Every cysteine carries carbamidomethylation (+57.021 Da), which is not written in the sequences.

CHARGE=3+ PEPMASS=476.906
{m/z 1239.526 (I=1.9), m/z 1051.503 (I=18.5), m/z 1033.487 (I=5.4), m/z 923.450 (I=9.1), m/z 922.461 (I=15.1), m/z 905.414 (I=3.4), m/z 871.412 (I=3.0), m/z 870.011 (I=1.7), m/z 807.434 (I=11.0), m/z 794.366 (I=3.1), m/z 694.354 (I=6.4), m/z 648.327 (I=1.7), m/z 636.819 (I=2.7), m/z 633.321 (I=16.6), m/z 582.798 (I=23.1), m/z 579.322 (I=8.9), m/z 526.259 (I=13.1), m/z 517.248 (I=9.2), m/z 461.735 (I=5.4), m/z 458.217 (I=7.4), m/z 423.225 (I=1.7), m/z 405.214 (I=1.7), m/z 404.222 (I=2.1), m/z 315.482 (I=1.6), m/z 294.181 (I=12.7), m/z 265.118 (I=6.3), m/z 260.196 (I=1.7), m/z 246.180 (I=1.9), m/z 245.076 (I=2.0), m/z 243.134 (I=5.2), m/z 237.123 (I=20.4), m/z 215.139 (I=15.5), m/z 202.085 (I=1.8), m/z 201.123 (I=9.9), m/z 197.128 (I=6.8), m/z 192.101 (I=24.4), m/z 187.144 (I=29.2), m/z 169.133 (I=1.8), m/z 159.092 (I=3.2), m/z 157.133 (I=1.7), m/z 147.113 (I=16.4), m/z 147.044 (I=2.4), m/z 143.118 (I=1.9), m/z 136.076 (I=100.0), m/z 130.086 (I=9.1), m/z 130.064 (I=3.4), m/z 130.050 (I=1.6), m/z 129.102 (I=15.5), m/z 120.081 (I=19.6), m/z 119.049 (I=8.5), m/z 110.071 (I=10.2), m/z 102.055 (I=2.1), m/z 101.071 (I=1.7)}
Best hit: YTLEDLDREFK
Certainty: 99%
Monoisotopic mass: 1427.6933 Da; Share of listed intensity explained: 78%; Cleavages seen: 10 of 10; Taxon: Homo sapiens
Fragment matches:
{m/z 1239.526 (I=1.9) "?", m/z 1051.503 (I=18.5) "y8", m/z 1033.487 (I=5.4) "y8-H2O", m/z 923.450 (I=9.1) "?", m/z 922.461 (I=15.1) "y7", m/z 905.414 (I=3.4) "?", m/z 871.412 (I=3.0) "?", m/z 870.011 (I=1.7) "?", m/z 807.434 (I=11.0) "y6", m/z 794.366 (I=3.1) "?", m/z 694.354 (I=6.4) "y5", m/z 648.327 (I=1.7) "?", m/z 636.819 (I=2.7) "?", m/z 633.321 (I=16.6) "y10++", m/z 582.798 (I=23.1) "y9++", m/z 579.322 (I=8.9) "y4", m/z 526.259 (I=13.1) "y8++", m/z 517.248 (I=9.2) "y8-H2O++", m/z 461.735 (I=5.4) "y7++", m/z 458.217 (I=7.4) "?", m/z 423.225 (I=1.7) "y3", m/z 405.214 (I=1.7) "y3-H2O", m/z 404.222 (I=2.1) "y6++", m/z 315.482 (I=1.6) "?", m/z 294.181 (I=12.7) "y2", m/z 265.118 (I=6.3) "b2", m/z 260.196 (I=1.7) "?", m/z 246.180 (I=1.9) "?", m/z 245.076 (I=2.0) "int ED", m/z 243.134 (I=5.2) "int LE", m/z 237.123 (I=20.4) "a2", m/z 215.139 (I=15.5) "int TL", m/z 202.085 (I=1.8) "?", m/z 201.123 (I=9.9) "?", m/z 197.128 (I=6.8) "int TL-H2O", m/z 192.101 (I=24.4) "?", m/z 187.144 (I=29.2) "int TL-CO", m/z 169.133 (I=1.8) "?", m/z 159.092 (I=3.2) "?", m/z 157.133 (I=1.7) "?", m/z 147.113 (I=16.4) "y1", m/z 147.044 (I=2.4) "?", m/z 143.118 (I=1.9) "?", m/z 136.076 (I=100.0) "imm Y", m/z 130.086 (I=9.1) "y1-NH3", m/z 130.064 (I=3.4) "?", m/z 130.050 (I=1.6) "?", m/z 129.102 (I=15.5) "y1-H2O", m/z 120.081 (I=19.6) "imm F", m/z 119.049 (I=8.5) "?", m/z 110.071 (I=10.2) "?", m/z 102.055 (I=2.1) "imm E", m/z 101.071 (I=1.7) "?"}

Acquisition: Sample species: Homo sapiens. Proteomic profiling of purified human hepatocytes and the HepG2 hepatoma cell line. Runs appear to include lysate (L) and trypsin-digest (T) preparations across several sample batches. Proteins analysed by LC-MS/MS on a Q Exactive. Conditions of this sample: method: Q Exactive, LC-MS/MS. Method used for fragmentation: HCD.